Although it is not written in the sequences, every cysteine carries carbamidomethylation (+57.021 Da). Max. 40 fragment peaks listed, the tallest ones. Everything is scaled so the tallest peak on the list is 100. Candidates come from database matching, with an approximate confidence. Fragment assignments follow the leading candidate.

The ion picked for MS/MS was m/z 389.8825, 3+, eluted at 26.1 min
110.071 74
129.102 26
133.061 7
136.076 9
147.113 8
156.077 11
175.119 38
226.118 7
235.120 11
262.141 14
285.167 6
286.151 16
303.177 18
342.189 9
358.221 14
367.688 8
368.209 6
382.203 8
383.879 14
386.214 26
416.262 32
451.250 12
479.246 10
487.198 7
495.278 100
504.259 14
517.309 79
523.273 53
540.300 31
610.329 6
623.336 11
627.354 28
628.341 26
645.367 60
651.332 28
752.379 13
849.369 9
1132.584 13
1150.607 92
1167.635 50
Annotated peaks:
175.119,y1 +R
303.177,y2 +Q
416.262,y3 +I
517.309,y4 +T
645.367,y5 +Q
285.167,b2 +RQ
386.214,b3 +T
523.273,b4 +H
262.141,b4++
651.332,b5 +Q
752.379,b6 +T
286.151,y2-NH3
627.354,y5-H2O
628.341,y5-NH3
367.688,b6-H2O++
358.221,a3
495.278,a4
623.336,a5
383.879,p-H2O+++
1167.635,p
110.071,H immonium
Sequences that fit:
* RQTHQTIQR: confident
Calculated monoisotopic mass: 1166.6269 Da | Precursor mass error: -1.0 ppm | Share of listed intensity explained: 70%

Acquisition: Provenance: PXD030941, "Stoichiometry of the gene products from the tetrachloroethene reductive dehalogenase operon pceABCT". Sonication lysis, ultracentrifugation into soluble and membrane fractions, RapiGest, reduction/alkylation, Trypsin/LysC digestion, C18 stage tip; nanoLC C18 150 min gradient on Orbitrap Exploris 480, DDA top10 HCD. Protein digestion was performed with trypsin. Spectrometer: Orbitrap Exploris 480.